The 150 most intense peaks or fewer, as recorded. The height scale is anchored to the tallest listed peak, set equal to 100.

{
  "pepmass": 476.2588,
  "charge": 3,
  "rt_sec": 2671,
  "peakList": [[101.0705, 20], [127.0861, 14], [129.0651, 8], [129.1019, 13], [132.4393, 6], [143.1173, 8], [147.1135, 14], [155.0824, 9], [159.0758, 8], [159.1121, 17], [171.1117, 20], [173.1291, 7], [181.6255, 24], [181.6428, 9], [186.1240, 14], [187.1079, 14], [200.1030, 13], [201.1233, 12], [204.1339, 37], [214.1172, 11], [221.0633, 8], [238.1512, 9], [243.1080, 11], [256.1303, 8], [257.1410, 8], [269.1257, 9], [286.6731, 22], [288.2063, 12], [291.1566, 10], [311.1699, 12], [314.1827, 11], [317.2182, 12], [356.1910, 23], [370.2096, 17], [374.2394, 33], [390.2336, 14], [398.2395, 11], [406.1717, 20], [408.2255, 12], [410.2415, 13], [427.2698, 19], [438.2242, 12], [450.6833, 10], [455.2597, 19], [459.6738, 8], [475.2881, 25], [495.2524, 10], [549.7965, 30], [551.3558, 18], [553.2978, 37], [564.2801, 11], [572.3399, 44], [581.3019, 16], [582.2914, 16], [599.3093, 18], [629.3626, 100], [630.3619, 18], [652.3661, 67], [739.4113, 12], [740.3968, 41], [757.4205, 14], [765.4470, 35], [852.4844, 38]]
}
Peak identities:
y1	147.1135
y2	204.1339
y3	317.2182
y3²⁺	159.1121
y4	374.2394
y5²⁺	238.1512
y6	572.3399
y6²⁺	286.6731
y7	629.3626
y8	757.4205
b2	171.1117
b4	356.1910
b5	455.2597
b7	599.3093
y1-H2O	129.1019
y2-H2O	186.1240
y2-NH3	187.1079
y8-H2O	739.4113
y8-NH3	740.3968
y8-H2O²⁺	370.2096
b6-NH3	495.2524
b7-H2O	581.3019
b7-NH3	582.2914
a2	143.1173
int GP-CO	127.0861
int GA	129.0651
int GP	155.0824
int SA	159.0758
int AQ	200.1030
int NV	214.1172
int GAN	243.1080
int GPT	256.1303
imm. Q	101.0705
y7+i	630.3619
Best candidate: LGANVGSAQGPTGLGK
Confidence: firm, 99%
Elemental formula: C60H103N19O21
Explained intensity: 56%
Backbone bonds with an ion: 12 of 15
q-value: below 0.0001
Source protein: Photosystem II CP43 reaction center protein (psbC, P56778)
Protein positions: 324-339
Order taken from the database: L1-G2, A3-N4, G6-S7

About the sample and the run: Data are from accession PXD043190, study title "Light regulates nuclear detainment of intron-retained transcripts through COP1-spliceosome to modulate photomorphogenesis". Sample species: Arabidopsis thaliana. Conditions of this sample: genotype: DCS2 overexpression (YFP tag); treatment: immunoprecipitation bait DCS2 (YFP tag). Proteolytic enzyme: trypsin. Fragment spectra were generated by HCD and measured on Orbitrap Fusion.